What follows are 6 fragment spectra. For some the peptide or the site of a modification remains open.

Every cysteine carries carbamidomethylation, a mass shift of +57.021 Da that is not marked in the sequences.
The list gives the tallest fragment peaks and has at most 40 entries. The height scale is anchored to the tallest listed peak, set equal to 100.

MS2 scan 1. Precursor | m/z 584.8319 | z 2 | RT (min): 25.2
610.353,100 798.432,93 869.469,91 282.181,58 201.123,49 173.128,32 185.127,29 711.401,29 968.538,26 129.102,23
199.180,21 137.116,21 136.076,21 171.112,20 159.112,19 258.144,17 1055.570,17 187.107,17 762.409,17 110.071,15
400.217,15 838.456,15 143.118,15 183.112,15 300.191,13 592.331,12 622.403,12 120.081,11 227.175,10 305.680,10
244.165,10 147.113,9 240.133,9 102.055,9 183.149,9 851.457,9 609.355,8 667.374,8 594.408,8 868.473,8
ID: LSVASTPISQR[Label:13C(6)15N(4)]
Reliability: very strong
Elemental formula: C43[13C]6H87N11[15N]4O17
Assignments:
610.353,100 [y5] 798.432,93 [y7] 869.469,91 [y8] 282.181,58 [b3-H2O] 201.123,49 [b2] 173.128,32 [a2] 185.127,29 [y1] 711.401,29 [y6] 968.538,26 [y9] 129.102,23 [n/a]
199.180,21 [n/a] 137.116,21 [n/a] 136.076,21 [n/a] 171.112,20 [internal VA] 159.112,19 [internal SV-CO] 258.144,17 [internal SVA] 1055.570,17 [y10] 187.107,17 [internal SV] 762.409,17 [n/a] 110.071,15 [n/a]
400.217,15 [y3] 838.456,15 [n/a] 143.118,15 [internal VA-CO] 183.112,15 [b2-H2O] 300.191,13 [b3] 592.331,12 [n/a] 622.403,12 [n/a] 120.081,11 [n/a] 227.175,10 [n/a] 305.680,10 [y5++]
244.165,10 [n/a] 147.113,9 [n/a] 240.133,9 [internal SVA-H2O] 102.055,9 [n/a] 183.149,9 [n/a] 851.457,9 [y8-H2O] 609.355,8 [n/a] 667.374,8 [n/a] 594.408,8 [n/a] 868.473,8 [n/a]

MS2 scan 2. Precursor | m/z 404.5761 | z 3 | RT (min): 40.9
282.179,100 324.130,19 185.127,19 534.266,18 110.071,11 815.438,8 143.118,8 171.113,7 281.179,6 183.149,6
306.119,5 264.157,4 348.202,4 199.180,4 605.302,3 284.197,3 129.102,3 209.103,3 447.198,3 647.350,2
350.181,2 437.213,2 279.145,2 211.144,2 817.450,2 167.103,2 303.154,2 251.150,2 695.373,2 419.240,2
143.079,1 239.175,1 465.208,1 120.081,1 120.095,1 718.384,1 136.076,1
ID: LGLIPIHADPR[Label:13C(6)15N(4)]
Reliability: very strong
Elemental formula: C49[13C]6H92N12[15N]4O14
Assignments:
282.179,100 [y2] 324.130,19 [internal HAD] 185.127,19 [y1] 534.266,18 [internal PIHAD] 110.071,11 [immonium H] 815.438,8 [y7] 143.118,8 [a2] 171.113,7 [b2] 281.179,6 [n/a] 183.149,6 [internal IP-CO]
306.119,5 [n/a] 264.157,4 [n/a] 348.202,4 [internal PIH] 199.180,4 [n/a] 605.302,3 [y5] 284.197,3 [b3] 129.102,3 [n/a] 209.103,3 [internal HA] 447.198,3 [n/a] 647.350,2 [n/a]
350.181,2 [n/a] 437.213,2 [internal IHAD] 279.145,2 [n/a] 211.144,2 [internal IP] 817.450,2 [n/a] 167.103,2 [n/a] 303.154,2 [y5++] 251.150,2 [internal IH] 695.373,2 [n/a] 419.240,2 [internal PIHA]
143.079,1 [n/a] 239.175,1 [n/a] 465.208,1 [n/a] 120.081,1 [n/a] 120.095,1 [n/a] 718.384,1 [y6] 136.076,1 [n/a]

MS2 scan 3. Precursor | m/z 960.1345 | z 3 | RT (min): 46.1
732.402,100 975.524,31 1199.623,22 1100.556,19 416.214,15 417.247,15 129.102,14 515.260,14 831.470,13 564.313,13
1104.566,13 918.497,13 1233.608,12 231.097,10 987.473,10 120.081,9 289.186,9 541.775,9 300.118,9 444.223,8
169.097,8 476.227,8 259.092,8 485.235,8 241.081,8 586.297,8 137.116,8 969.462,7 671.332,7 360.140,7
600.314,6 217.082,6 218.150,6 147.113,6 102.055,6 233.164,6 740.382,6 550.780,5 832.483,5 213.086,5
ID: TFPCHRAVLAACSRYFEAMFSGGLK isolated at M+2
Reliability: weak
Assignments:
732.402,100 [n/a] 975.524,31 [n/a] 1199.623,22 [n/a] 1100.556,19 [n/a] 416.214,15 [n/a] 417.247,15 [n/a] 129.102,14 [y1-H2O] 515.260,14 [n/a] 831.470,13 [n/a] 564.313,13 [n/a]
1104.566,13 [n/a] 918.497,13 [n/a] 1233.608,12 [n/a] 231.097,10 [n/a] 987.473,10 [n/a] 120.081,9 [immonium F] 289.186,9 [n/a] 541.775,9 [b9++] 300.118,9 [n/a] 444.223,8 [n/a]
169.097,8 [n/a] 476.227,8 [b8-H2O++] 259.092,8 [n/a] 485.235,8 [b8++] 241.081,8 [n/a] 586.297,8 [n/a] 137.116,8 [n/a] 969.462,7 [b8] 671.332,7 [n/a] 360.140,7 [n/a]
600.314,6 [n/a] 217.082,6 [n/a] 218.150,6 [n/a] 147.113,6 [y1] 102.055,6 [immonium E] 233.164,6 [n/a] 740.382,6 [n/a] 550.780,5 [n/a] 832.483,5 [n/a] 213.086,5 [n/a]

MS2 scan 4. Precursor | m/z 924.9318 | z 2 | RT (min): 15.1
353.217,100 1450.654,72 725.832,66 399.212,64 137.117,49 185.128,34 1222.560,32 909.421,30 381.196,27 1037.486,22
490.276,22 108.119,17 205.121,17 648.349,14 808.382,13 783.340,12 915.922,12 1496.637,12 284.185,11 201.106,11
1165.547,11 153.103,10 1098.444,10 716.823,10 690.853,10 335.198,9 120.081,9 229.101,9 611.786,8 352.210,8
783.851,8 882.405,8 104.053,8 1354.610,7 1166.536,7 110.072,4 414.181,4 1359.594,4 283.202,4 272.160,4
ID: K[Label:13C(6)15N(2)]FDPMGQQTCSAHPAR[Label:13C(6)15N(4)]
Reliability: very strong
Elemental formula: C64[13C]12H119N19[15N]6O24S2
Assignments:
353.217,100 [y3] 1450.654,72 [y13] 725.832,66 [y13++] 399.212,64 [b3] 137.117,49 [n/a] 185.128,34 [y1] 1222.560,32 [y11] 909.421,30 [y8] 381.196,27 [b3-H2O] 1037.486,22 [y9]
490.276,22 [y4] 108.119,17 [n/a] 205.121,17 [n/a] 648.349,14 [y6] 808.382,13 [y7] 783.340,12 [y14++] 915.922,12 [precursor-H2O++] 1496.637,12 [b13] 284.185,11 [b2] 201.106,11 [internal PM-CO]
1165.547,11 [y10] 153.103,10 [n/a] 1098.444,10 [n/a] 716.823,10 [y13-H2O++] 690.853,10 [n/a] 335.198,9 [n/a] 120.081,9 [immonium F] 229.101,9 [internal PM] 611.786,8 [y11++] 352.210,8 [n/a]
783.851,8 [n/a] 882.405,8 [n/a] 104.053,8 [immonium M] 1354.610,7 [n/a] 1166.536,7 [n/a] 110.072,4 [immonium H] 414.181,4 [internal PMGQ] 1359.594,4 [b12] 283.202,4 [n/a] 272.160,4 [n/a]

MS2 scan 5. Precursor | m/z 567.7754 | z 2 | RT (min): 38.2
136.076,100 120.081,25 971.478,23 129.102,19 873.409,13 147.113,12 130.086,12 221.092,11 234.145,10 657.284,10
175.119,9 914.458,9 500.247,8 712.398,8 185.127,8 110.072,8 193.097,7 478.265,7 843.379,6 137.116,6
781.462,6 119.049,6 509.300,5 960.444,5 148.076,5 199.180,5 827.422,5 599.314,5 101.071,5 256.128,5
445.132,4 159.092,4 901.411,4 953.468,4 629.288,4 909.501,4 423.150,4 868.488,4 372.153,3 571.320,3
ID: unidentified

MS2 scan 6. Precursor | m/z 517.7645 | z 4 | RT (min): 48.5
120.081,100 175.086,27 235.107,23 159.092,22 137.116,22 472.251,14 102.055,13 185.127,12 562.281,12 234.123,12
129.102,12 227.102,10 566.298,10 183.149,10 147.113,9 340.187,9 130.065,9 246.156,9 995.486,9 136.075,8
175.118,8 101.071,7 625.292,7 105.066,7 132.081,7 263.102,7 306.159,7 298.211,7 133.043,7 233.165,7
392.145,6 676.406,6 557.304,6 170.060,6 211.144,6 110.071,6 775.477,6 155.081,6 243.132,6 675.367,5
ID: FWDFELVK[Label:13C(6)15N(2)]DENSTQK[Label:13C(6)15N(2)]R[Label:13C(6)15N(4)]
Reliability: weak
Assignments:
120.081,100 [immonium F] 175.086,27 [n/a] 235.107,23 [n/a] 159.092,22 [immonium W] 137.116,22 [n/a] 472.251,14 [n/a] 102.055,13 [immonium E] 185.127,12 [y1] 562.281,12 [n/a] 234.123,12 [n/a]
129.102,12 [n/a] 227.102,10 [n/a] 566.298,10 [y9++] 183.149,10 [n/a] 147.113,9 [n/a] 340.187,9 [n/a] 130.065,9 [n/a] 246.156,9 [n/a] 995.486,9 [y8] 136.075,8 [n/a]
175.118,8 [n/a] 101.071,7 [immonium Q] 625.292,7 [n/a] 105.066,7 [n/a] 132.081,7 [n/a] 263.102,7 [n/a] 306.159,7 [a2] 298.211,7 [n/a] 133.043,7 [n/a] 233.165,7 [n/a]
392.145,6 [internal DFE] 676.406,6 [n/a] 557.304,6 [y9-H2O++] 170.060,6 [n/a] 211.144,6 [n/a] 110.071,6 [n/a] 775.477,6 [n/a] 155.081,6 [n/a] 243.132,6 [n/a] 675.367,5 [n/a]

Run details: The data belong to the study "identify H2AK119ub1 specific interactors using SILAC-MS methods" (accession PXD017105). The sample was sourced from Homo sapiens. The study seeks nuclear proteins that bind specifically to nucleosomes carrying H2A lysine 119 monoubiquitination. Immobilised unmodified H2A or H2AK119ub1 mononucleosomes were incubated with SILAC light or heavy 293T nuclear extracts, and the pull-downs were combined and analysed in forward and label-swapped reverse experiments, each in duplicate. Conditions of this sample: strain: HEK293T; material: nuclear extract pull-down; extract: mononucleosome pull-down, in-gel digest; bait: H2AK119ub1 mononucleosome and unmodified H2A mononucleosome mixed. Protease for the digest: trypsin. For these measurements the instrument was Q Exactive and fragmentation was done by HCD.